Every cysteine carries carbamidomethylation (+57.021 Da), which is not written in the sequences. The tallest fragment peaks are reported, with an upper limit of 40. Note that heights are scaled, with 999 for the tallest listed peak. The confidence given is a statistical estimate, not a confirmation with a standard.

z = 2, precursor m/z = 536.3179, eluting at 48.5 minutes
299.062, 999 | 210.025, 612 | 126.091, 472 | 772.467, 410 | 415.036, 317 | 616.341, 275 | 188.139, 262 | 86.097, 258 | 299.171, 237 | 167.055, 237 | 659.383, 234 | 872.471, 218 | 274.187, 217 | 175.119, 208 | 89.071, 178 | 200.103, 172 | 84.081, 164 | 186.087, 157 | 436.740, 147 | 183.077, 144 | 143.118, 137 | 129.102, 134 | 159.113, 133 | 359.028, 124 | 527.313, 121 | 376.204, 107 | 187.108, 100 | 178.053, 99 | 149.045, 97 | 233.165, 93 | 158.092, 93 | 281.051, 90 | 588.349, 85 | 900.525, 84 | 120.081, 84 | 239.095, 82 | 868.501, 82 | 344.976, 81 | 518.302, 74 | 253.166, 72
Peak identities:
* 616.341 = y6
* 86.097 = L/I immonium
* 175.119 = y1
* 159.113 = a2
* 527.313 = precursor-H2O++
* 187.108 = b2
* 158.092 = y1-NH3
* 868.501 = y8-NH3
Hits: {"SVLRPAVSSR": "90%"}
Molecular formula: C45H82N16O14
Precursor mass error: +1.5 ppm
Share of listed intensity explained: 16%
Species: Arabidopsis thaliana

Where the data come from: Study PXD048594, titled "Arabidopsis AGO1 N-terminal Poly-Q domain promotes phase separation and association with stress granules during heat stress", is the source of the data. The sample was prepared from Arabidopsis thaliana. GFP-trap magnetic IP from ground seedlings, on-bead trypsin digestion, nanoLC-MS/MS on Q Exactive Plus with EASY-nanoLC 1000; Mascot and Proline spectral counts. Sample conditions: material: seedlings, GFP immunoprecipitate. Enzyme: trypsin. Instrument of acquisition: Q Exactive Plus.